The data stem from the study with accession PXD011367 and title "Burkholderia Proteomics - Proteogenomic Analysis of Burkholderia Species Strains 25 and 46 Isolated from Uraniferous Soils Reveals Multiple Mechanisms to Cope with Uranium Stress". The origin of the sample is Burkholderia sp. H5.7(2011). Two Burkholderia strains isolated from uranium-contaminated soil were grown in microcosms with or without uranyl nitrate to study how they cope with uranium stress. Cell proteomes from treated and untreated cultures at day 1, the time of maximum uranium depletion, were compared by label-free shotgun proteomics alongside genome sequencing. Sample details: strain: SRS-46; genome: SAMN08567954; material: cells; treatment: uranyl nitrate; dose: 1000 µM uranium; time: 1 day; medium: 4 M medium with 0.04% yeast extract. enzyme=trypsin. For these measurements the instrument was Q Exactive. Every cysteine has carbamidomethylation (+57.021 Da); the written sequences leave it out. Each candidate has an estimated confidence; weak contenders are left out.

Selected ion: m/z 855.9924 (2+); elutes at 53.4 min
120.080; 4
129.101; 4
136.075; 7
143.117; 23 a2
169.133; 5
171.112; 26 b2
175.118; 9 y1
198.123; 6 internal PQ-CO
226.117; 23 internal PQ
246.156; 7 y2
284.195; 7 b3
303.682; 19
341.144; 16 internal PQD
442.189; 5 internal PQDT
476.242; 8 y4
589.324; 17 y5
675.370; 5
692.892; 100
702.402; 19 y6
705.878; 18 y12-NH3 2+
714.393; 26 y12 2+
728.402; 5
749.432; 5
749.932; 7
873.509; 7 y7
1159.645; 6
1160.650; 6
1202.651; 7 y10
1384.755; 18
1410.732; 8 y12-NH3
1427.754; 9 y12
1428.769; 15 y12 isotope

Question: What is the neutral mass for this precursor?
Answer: 1709.970 Da. Working: subtract the proton mass 1.00728 from the m/z, then multiply by 2.

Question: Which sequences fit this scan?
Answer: GILPQDTLK(carb)LLTEAR, strong